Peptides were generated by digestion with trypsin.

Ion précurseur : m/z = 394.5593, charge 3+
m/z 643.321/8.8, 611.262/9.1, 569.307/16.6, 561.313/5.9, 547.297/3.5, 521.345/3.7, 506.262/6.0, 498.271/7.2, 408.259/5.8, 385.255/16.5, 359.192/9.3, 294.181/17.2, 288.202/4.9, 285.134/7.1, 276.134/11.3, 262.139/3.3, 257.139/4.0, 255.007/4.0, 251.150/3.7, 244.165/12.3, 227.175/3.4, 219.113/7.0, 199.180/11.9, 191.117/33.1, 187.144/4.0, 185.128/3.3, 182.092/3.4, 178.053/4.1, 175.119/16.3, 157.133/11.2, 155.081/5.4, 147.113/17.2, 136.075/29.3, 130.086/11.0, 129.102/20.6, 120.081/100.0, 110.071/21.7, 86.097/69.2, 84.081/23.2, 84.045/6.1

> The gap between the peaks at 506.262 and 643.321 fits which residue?
A gap of 137.059 fits histidine (H), residue mass 137.059.

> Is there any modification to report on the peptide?
The answer is no.

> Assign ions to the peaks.
y1 at 147.11, y2 at 262.14, y3 at 359.19, y4 at 506.26, y5 at 643.32, y1-18 at 129.10, y1-17 at 130.09, b2-18 at 182.09, b4-18 at 408.26, b5-18 at 521.35, int(AL-28) at 157.13, int(AL) at 185.13, int(LL-28) at 199.18, int(LL) at 227.18, int(IH) at 251.15, int(HF-28) at 257.14, int(HF) at 285.13, Imm-Q-17 at 84.05, Imm-K-17 at 84.08, Imm-L/I at 86.10, Imm-H at 110.07, Imm-F at 120.08

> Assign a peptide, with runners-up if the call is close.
{"QALLIHFPDK": "99%"}

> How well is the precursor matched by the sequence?
The m/z calculates to 394.5608, so the error is -3.7 ppm.